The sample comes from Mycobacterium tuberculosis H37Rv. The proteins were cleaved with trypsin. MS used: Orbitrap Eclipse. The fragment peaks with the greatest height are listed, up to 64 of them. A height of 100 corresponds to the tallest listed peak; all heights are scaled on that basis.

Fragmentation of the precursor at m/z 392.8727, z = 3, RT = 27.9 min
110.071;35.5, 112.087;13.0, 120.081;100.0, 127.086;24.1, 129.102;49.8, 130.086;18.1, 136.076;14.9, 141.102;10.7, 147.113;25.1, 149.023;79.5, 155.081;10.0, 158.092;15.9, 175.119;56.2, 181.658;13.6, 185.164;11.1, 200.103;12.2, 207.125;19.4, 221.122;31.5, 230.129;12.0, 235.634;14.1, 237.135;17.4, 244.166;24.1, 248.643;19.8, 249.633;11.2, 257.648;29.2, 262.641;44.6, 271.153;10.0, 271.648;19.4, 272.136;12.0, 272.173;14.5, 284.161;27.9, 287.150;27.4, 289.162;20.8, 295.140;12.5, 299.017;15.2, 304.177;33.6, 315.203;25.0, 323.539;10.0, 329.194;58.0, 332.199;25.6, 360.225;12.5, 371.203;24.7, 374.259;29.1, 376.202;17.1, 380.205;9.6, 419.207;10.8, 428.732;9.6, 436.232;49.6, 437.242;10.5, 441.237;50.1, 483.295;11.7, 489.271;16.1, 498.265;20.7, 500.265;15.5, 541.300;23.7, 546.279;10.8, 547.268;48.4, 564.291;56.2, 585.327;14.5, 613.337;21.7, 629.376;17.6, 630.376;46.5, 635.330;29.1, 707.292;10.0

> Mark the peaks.
175.12 -> y1; 289.16 -> y2; 436.23 -> y3; 564.29 -> y4; 635.33 -> y5; 304.18 -> b2; 441.24 -> b3; 221.12 -> b3²⁺; 271.65 -> b4²⁺; 158.09 -> y1-NH3; 271.15 -> y2-H2O; 272.14 -> y2-NH3; 419.21 -> y3-NH3; 546.28 -> y4-H2O; 547.27 -> y4-NH3; 287.15 -> b2-NH3; 262.64 -> b4-H2O²⁺; 200.10 -> internal-AQ; 110.07 -> imm(H); 112.09 -> imm(R-NH3); 120.08 -> imm(F)

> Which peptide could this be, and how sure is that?
FRHTAQFNR
Reliability: 0.99

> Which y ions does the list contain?
y1, y2, y3, y4 and y5.

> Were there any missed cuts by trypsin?
1, after R2.

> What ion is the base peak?
Peak at m/z 120.081, assigned imm(F): the immonium ion of phenylalanine.